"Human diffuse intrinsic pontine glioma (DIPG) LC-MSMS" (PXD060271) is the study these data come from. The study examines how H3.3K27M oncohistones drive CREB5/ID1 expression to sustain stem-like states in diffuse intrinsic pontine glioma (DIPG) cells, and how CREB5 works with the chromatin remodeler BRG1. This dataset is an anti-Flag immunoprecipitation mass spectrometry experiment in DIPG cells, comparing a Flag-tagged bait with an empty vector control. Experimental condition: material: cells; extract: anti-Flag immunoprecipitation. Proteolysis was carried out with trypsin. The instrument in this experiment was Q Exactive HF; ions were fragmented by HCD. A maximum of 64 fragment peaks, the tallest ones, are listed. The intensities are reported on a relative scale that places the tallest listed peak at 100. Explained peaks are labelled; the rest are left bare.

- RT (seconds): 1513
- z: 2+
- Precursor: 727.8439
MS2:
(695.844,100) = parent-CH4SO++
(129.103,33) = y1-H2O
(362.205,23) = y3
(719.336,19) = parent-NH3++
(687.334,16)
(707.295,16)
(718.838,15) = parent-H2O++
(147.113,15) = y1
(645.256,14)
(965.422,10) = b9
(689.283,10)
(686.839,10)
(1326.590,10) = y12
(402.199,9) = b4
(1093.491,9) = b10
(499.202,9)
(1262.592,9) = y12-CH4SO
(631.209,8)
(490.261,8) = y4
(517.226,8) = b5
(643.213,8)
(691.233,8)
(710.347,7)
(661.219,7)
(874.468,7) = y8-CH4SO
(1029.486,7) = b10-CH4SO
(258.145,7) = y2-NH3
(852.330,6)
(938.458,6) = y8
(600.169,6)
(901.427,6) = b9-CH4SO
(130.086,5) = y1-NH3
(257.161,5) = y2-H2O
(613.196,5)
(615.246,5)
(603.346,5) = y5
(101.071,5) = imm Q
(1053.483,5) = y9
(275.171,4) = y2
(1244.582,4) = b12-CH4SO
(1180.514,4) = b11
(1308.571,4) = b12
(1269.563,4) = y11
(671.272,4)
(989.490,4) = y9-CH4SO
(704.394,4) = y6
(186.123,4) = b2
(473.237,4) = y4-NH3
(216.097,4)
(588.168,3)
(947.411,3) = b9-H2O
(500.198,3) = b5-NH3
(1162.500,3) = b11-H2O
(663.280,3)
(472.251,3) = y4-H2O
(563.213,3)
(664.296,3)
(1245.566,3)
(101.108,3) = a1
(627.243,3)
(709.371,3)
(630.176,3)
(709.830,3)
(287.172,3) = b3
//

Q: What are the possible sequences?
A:
#1 KGTDDSM[Oxidation]TLQSQK (confidence 99%)

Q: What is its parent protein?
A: Histone deacetylase complex subunit SAP18 (SAP18, O00422), residues 114 to 126.

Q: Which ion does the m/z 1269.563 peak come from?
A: mz=1269.563; ion=y11; description=the last 11 residues (TDDSMTLQSQK), charge 1+

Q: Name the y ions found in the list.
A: y1, y2, y3, y4, y5, y6, y8, y9, y11 and y12.

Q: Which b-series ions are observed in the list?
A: b2, b3, b4, b5, b9, b10, b11 and b12.